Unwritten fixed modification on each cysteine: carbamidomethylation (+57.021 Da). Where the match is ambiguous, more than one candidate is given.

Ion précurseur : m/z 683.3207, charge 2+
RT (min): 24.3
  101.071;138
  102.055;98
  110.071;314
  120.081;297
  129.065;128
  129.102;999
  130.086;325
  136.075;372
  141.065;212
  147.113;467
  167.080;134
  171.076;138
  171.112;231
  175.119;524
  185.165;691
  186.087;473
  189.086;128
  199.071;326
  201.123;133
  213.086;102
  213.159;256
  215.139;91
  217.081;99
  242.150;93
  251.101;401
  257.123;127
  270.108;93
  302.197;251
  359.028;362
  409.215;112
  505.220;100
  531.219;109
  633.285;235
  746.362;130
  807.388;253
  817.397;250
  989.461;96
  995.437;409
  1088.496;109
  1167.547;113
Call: ESANFAIQDQDK [almost certain]
Modifications: none | Chemical formula: C57H88N16O23 | Precursor error: +4.4 ppm | Bonds covered: 6 of 11 | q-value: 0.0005 | From protein: Glucosylceramidase (PHATRDRAFT_54536, B7G0E9) | Species: Phaeodactylum tricornutum | Order taken from the database: E1-S2, A3-F5, D9-D11
Identified fragments: 129.102: y1-18, 147.113: y1, 199.071: b2-18, 130.086: y1-17, 120.081: immonium F, 817.397: y7, 633.285: y5, 101.071: immonium Q, 746.362: y6, 189.086: a2, 531.219: b5-18, 505.220: y4, 217.081: b2, 102.055: a1, 270.108: b3-18

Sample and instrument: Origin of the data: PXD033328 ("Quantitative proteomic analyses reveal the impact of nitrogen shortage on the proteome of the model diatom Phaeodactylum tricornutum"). The material is from Phaeodactylum tricornutum. Digestion was done with trypsin. The measurements used Q Exactive HF as the mass spectrometer and HCD for fragmentation.